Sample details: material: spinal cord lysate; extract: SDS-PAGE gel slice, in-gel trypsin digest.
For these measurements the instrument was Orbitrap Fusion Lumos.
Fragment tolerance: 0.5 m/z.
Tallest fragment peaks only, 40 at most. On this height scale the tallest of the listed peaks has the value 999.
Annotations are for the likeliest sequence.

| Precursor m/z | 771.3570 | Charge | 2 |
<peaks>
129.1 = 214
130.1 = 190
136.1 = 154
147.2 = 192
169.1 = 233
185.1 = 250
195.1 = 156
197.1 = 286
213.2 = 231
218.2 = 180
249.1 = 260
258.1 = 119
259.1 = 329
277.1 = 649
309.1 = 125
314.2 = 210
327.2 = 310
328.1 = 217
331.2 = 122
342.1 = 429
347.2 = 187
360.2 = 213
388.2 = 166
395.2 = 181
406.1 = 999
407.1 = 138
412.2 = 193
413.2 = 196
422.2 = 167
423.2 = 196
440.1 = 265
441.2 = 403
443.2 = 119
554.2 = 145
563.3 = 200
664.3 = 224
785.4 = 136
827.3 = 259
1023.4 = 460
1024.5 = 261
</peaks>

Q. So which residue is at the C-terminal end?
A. Lysine, written K.

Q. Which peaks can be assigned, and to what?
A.
- y1-H2O, 129.1
- imm. Y, 136.1
- y1, 147.2
- a2, 249.1
- y2-H2O, 258.1
- b2-H2O, 259.1
- b2, 277.1
- y3, 347.2
- b3-H2O, 388.2
- b3, 406.1
- b3 isotope, 407.1
- y5, 563.3
- y6, 664.3
- y7, 827.3
- y9, 1023.4
- y9 isotope, 1024.5

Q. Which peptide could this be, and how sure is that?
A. M(ox)EELPVYTSEAEK
Assignment confidence: very high, 99%

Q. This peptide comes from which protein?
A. Cilia- and flagella-associated protein 36 (Cfap36, Q8C6E0), residues 185 to 197.

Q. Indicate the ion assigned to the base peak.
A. The ion b3 accounts for m/z 406.1: the first 3 residues (MEE), charge 1+.

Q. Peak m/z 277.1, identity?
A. You are looking at b2 at m/z 277.1, which corresponds to the first 2 residues (ME), charge 1+.

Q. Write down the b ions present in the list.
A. b2 and b3.